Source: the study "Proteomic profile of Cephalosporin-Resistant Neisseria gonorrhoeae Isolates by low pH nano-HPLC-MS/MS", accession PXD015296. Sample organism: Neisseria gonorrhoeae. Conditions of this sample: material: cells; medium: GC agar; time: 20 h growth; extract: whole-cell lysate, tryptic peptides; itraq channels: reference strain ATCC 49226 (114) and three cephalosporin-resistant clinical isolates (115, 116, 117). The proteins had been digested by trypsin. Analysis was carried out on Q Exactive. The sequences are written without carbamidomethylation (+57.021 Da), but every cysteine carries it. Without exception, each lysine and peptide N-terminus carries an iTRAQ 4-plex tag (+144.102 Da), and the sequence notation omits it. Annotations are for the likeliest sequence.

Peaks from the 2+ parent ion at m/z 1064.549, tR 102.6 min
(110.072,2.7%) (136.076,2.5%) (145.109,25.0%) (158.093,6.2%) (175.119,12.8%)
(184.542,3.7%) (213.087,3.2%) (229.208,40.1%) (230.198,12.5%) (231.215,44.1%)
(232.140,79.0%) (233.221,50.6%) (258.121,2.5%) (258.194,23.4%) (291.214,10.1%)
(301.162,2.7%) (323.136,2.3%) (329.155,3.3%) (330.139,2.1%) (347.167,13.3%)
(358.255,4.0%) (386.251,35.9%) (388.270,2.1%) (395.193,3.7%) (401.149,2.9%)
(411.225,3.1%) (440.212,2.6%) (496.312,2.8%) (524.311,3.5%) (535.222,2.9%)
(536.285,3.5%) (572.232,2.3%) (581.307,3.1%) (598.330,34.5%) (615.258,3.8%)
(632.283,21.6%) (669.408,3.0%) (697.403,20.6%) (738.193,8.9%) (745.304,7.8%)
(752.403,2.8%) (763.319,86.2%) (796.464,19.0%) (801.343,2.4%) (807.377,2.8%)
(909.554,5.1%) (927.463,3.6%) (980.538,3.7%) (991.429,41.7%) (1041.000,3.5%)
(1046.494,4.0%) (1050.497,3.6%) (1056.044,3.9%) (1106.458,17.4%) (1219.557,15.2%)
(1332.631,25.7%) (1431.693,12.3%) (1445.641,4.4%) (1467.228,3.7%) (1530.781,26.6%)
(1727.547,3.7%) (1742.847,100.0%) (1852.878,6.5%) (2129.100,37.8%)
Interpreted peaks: y1+ (175.119), y2+ (232.140), y3+ (347.167), y5+ (535.222), y6+ (632.283), y7+ (763.319), y9+ (991.429), y10+ (1106.458), y11+ (1219.557), y12+ (1332.631), y13+ (1431.693), y14+ (1530.781), y16+ (1742.847), b1+ (258.194), b2+ (386.251), b4+ (598.330), b5+ (697.403), b6+ (796.464), b7+ (909.554), y1-NH3+ (158.093), y3-H2O+ (329.155), y3-NH3+ (330.139), y6-NH3+ (615.258), y17-H2O+ (1852.878), b4-NH3+ (581.307), a1+ (230.198), a2+ (358.255), a5+ (669.408), p-NH3++ (1056.044), int(PD) (213.087), int(DMPG) (401.149), int(PDVV) (411.225), int(QPDV) (440.212), int(PDVVL) (524.311), cleaved tag (145.109)
Call: LQPDVVLLDLDMPGMN(deam)GR
Reliability: confident
PTMs: deamidation on N16
Theoretical neutral mass: 2127.0826 Da
Matched intensity: 72%